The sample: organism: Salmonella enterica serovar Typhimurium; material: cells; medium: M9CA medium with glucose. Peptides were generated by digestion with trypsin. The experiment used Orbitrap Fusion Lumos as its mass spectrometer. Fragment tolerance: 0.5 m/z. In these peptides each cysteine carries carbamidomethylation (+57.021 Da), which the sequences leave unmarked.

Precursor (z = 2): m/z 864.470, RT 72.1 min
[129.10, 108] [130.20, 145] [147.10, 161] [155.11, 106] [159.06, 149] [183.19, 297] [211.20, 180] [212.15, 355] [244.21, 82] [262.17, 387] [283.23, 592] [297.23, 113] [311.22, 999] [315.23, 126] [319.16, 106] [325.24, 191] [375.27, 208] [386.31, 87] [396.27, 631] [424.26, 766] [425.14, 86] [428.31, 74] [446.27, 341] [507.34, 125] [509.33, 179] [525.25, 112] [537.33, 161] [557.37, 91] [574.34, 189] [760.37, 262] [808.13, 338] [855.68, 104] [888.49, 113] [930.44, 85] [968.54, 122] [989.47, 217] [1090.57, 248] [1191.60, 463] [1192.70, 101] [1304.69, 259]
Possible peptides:
1. LPGGVITTTQWQAIDK (0.99)
Molecular formula: C78H126N20O24; Calculated mass: 1726.9254 Da; Bond coverage: 14 of 15; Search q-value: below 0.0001; Observed mass: 1726.925 Da; Residues whose order the peaks leave open: none
Fragment matches: [(129.10, "y1-H2O"), (147.10, "y1"), (159.06, "Imm-W"), (183.19, "a2"), (211.20, "b2"), (244.21, "y2-H2O"), (262.17, "y2"), (297.23, "a4"), (325.24, "b4"), (375.27, "y3"), (396.27, "a5"), (424.26, "b5"), (425.14, "b5 iso1"), (428.31, "y4-H2O"), (446.27, "y4"), (509.33, "a6"), (537.33, "b6"), (557.37, "y5-NH3"), (574.34, "y5"), (760.37, "y6"), (808.13, "y15^2"), (855.68, "precursor-H2O^2"), (888.49, "y7"), (968.54, "b10"), (989.47, "y8"), (1090.57, "y9"), (1191.60, "y10"), (1192.70, "y10 iso1"), (1304.69, "y11")]